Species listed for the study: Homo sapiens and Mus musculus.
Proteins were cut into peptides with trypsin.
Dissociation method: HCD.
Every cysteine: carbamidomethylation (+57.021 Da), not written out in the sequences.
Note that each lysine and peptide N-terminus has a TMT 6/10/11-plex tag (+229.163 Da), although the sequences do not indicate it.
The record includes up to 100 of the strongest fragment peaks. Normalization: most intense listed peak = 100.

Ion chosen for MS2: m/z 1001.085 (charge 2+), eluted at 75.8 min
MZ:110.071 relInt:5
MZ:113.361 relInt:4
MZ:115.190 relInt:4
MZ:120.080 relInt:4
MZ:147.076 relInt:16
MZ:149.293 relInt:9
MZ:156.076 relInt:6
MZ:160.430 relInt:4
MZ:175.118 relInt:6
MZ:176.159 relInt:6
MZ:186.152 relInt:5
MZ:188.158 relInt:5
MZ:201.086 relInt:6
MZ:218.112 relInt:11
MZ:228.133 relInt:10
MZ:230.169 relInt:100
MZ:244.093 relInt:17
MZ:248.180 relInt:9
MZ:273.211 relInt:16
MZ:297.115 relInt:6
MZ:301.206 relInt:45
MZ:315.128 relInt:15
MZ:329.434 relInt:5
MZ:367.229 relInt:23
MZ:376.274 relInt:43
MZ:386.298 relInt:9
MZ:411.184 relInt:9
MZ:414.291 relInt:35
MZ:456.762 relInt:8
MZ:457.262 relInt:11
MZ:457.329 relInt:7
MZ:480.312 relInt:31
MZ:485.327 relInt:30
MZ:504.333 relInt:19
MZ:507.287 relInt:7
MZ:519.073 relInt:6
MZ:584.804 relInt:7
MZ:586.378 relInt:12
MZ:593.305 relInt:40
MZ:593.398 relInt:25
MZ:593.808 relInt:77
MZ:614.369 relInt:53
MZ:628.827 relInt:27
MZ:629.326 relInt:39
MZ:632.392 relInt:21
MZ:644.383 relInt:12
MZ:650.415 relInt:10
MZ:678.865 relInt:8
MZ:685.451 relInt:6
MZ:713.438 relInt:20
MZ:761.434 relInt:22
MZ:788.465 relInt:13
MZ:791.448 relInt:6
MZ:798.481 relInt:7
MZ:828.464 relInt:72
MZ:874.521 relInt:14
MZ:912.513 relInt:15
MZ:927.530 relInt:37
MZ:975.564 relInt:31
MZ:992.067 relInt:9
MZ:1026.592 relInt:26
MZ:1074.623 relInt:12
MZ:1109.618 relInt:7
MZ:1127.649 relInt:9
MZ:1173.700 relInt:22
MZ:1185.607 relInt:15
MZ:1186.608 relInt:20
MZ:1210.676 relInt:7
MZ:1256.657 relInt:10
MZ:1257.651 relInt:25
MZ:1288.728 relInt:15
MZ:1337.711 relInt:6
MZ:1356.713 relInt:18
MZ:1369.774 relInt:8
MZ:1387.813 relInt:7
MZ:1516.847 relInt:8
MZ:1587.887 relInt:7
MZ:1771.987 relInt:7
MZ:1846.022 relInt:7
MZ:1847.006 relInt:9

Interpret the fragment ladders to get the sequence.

The neutral mass of the precursor (m/z 1001.085, 2+) is 2000.155 Da.

y ladder, read from the C-terminal end, beginning with water plus a proton (19.018):
y1 376.274: +357.256 = K(+229.16)
y2 504.333: +128.059 = Q
y3 632.392: +128.059 = Q
y4 761.434: +129.042 = E
y5 874.521: +113.087 = L/I
y6 975.564: +101.043 = T
y7 1074.623: +99.059 = V
y8 1173.700: +99.077 = V
y9 1288.728: +115.028 = D
y11 1516.847: +228.119 = possibly D + L/I, or E + V
y12 1587.887: +71.040 = A
Step from the final y ion to the whole peptide (MH+): 413.28 = possibly A + L/I, after taking off the terminal +229.16

b ladder (N-terminus first), start = proton (1.007):
b1 301.206: +300.199 = A with the terminal +229.16
b2 414.291: +113.085 = L/I
b3 485.327: +71.036 = A
b4 614.369: +129.042 = E
b5 713.438: +99.069 = V
b6 828.464: +115.026 = D
b7 927.530: +99.066 = V
b8 1026.592: +99.062 = V
b9 1127.649: +101.057 = T
b11 1369.774: +242.125 = possibly E + L/I
The gap from the last b ion to the whole peptide (MH+, less water) is 613.38, which corresponds to a gap (residues unknown)

The spectrum is assigned to ALAEVDVVTLEQQK, calculated mass 2000.156 Da. Telling L from I takes more than these masses.

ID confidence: 0.99
Annotated peaks:
376.274	y1 +K
504.333	y2 +Q
632.392	y3 +Q
761.434	y4 +E
874.521	y5 +L
975.564	y6 +T
1074.623	y7 +V
1173.700	y8 +V
1288.728	y9 +D
1516.847	y11 +EV
1587.887	y12 +A
301.206	b1 +A
414.291	b2 +L
485.327	b3 +A
614.369	b4 +E
713.438	b5 +V
828.464	b6 +D
927.530	b7 +V
1026.592	b8 +V
1127.649	b9 +T
1369.774	b11 +LE
273.211	a1
386.298	a2
457.329	a3
586.378	a4
201.086	int. AE
230.169	cleaved tag